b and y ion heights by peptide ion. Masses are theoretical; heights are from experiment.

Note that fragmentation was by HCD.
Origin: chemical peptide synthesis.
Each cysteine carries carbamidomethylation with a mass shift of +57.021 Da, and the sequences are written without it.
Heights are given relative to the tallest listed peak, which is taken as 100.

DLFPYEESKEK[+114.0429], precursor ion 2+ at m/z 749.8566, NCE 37
229.1183 : 89 b2+
376.1867 : 4 b3+
513.7405 : 2 y7++
518.2933 : 40 y3+
555.2611 : 1 b9++
562.2669 : 40 y8++
605.3253 : 60 y4+
635.8011 : 4 y9++
636.3028 : 1 b5+
734.3679 : 51 y5+
863.4105 : 79 y6+
1026.4739 : 86 y7+
1123.5266 : 100 y8+
1270.5950 : 5 y9+

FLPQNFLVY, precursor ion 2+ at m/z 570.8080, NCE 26
182.0812 : 100 y1+
261.1598 : 15 b2+
281.1496 : 36 y2+
394.2336 : 3 y3+
600.3140 : 32 b5+
747.3824 : 41 b6+
860.4665 : 39 b7+
880.4564 : 9 y7+
959.5349 : 25 b8+

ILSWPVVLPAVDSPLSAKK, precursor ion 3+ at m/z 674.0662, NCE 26
147.1128 : 1 y1+
227.1754 : 23 b2+
314.2074 : 10 b3+
500.2867 : 3 b4+
556.8192 : 10 y11++
613.3611 : 4 y12++
643.4138 : 2 y6+
662.8954 : 3 y13++
712.4296 : 3 y14++
730.4457 : 3 y7+
760.9560 : 100 y15++
795.4763 : 2 b7+
845.4727 : 6 y8+
853.9956 : 13 y16++
897.5117 : 41 y17++
944.5411 : 2 y9+
954.0536 : 7 y18++
1015.5782 : 1 y10+
1112.6310 : 33 y11+
1225.7151 : 6 y12+
1324.7834 : 3 y13+
1423.8519 : 1 y14+
1520.9047 : 2 y15+

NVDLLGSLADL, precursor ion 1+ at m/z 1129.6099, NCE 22
214.1186 : 5 b2+
318.1660 : 2 y3+
329.1456 : 9 b3+
431.2500 : 1 y4+
442.2296 : 45 b4+
518.2820 : 4 y5+
555.3137 : 64 b5+
575.3035 : 29 y6+
612.3351 : 29 b6+
688.3876 : 41 y7+
699.3672 : 58 b7+
801.4716 : 12 y8+
812.4512 : 73 b8+
883.4883 : 100 b9+
916.4986 : 13 y9+
998.5153 : 75 b10+
1015.5670 : 2 y10+